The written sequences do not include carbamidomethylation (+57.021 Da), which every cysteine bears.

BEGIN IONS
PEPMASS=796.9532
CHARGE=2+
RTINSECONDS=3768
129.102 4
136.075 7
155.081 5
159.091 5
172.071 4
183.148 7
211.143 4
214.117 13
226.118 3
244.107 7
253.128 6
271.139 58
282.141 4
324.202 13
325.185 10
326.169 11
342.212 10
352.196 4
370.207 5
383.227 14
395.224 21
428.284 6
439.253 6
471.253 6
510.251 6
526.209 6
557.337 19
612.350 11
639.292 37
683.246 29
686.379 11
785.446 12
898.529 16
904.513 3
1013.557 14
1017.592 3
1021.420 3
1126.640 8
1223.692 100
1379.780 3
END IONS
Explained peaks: 1223.692 (y_11) | 271.139 (b_3) | 557.337 (y_5) | 898.529 (y_8) | 1013.557 (y_9) | 383.227 (int(PATL)) | 214.117 (b_2) | 785.446 (y_7) | 326.169 (int(PLD)) | 686.379 (y_6) | 612.350 (y_11++) | 342.212 (a_4) | 1126.640 (y_10) | 183.148 (int(PL-CO)) | 439.253 (int(PLDL)) | 253.128 (b_3-H2O) | 370.207 (b_4) | 211.143 (int(PL)) | 352.196 (b_4-H2O) | 172.071 (int(NG)) | 1379.780 (y_13)
Assignment: VNGVPLDLVEPATLR
Conf.: 99%
Explained intensity: 65%; Protein: Small ribosomal subunit protein uS9 (LOC116306822, A0A6P8J007); Position in protein: 48-62

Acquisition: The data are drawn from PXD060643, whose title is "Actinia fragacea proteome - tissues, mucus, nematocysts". Source species: Actinia fragacea. Recorded for this sample: extract: SDT buffer protein extract, trypsin digest. Protease used: trypsin. Mass spectrometer used: Q Exactive HF.